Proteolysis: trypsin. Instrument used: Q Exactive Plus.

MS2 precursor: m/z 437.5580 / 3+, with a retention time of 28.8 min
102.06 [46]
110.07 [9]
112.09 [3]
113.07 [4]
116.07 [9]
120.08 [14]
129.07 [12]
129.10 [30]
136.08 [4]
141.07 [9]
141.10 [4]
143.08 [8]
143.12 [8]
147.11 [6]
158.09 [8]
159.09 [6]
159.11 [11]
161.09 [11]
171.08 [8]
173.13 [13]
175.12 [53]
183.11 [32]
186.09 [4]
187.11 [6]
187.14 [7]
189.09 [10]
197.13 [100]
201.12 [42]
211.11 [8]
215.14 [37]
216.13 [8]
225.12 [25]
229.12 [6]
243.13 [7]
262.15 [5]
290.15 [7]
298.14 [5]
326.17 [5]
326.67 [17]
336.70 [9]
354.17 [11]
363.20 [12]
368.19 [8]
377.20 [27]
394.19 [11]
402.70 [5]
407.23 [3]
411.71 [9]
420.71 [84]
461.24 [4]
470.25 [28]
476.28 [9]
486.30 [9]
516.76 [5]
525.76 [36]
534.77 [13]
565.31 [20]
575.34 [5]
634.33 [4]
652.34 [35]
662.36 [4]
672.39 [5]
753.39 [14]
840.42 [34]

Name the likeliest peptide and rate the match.
ELEVSTSKFDR
Certainty: 99%
Other possibilities: none found

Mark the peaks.
102.06 → a1
112.09 → R-NH3 immonium
120.08 → F immonium
158.09 → y1-NH3
159.11 → internal VS-CO
161.09 → internal ST-CO
171.08 → internal ST-H2O
175.12 → y1
187.11 → internal VS
189.09 → internal ST
201.12 → internal EV-CO
211.11 → internal EV-H2O
215.14 → a2
216.13 → internal SK
225.12 → b2-H2O
229.12 → internal EV
243.13 → b2
290.15 → y2
326.67 → y5 2+
354.17 → b3-H2O
363.20 → internal SKF
368.19 → y6-H2O 2+
377.20 → y6 2+
411.71 → y7-H2O 2+
420.71 → y7 2+
461.24 → y8-H2O 2+
470.25 → y8 2+
525.76 → y9-H2O 2+
534.77 → y9 2+
565.31 → y4
634.33 → y5-H2O
652.34 → y5
753.39 → y6
840.42 → y7